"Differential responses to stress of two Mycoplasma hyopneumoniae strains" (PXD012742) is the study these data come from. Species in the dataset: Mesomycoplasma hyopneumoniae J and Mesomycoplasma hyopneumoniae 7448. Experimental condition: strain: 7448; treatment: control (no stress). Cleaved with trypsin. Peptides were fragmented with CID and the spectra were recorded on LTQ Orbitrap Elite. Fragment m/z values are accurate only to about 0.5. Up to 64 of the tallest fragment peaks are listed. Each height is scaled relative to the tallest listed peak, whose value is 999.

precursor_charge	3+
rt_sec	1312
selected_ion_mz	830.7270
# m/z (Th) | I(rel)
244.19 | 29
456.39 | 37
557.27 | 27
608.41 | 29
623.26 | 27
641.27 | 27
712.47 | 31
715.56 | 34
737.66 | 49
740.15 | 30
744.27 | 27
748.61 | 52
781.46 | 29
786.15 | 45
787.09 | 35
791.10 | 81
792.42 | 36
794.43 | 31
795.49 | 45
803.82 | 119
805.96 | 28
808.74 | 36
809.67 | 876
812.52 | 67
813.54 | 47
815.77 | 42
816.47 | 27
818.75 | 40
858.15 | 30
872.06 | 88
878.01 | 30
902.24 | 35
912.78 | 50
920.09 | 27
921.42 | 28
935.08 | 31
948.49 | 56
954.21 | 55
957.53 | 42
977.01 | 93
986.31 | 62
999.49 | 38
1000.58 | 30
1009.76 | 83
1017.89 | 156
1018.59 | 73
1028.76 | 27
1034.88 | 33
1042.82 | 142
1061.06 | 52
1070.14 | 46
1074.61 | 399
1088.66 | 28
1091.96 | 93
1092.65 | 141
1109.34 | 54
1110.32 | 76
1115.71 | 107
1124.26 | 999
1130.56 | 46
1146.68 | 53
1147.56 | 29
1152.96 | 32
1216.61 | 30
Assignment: SM[Oxidation]TSGRGTYQMQFNHYEIVPK (moderate); SMTSGRGTYQM[Oxidation]QFNHYEIVPK (very weak)
The peaks do not settle the modification site.
Observed mass: 2489.159 Da
Ion assignments, assuming the first:
* 1124.26 = b19(2+)
* 1074.61 = b18(2+)
* 1017.89 = b17(2+)
* 803.82 = b14(2+)
* 872.06 = b15(2+)
* 1009.76 = b17-17(2+)
* 1146.68 = y9
* 748.61 = y6
* 957.53 = b9
* 999.49 = y8
* 456.39 = y4
* 1000.58 = y8 13C
* 1216.61 = b11
* 244.19 = y2
* 1147.56 = y9 13C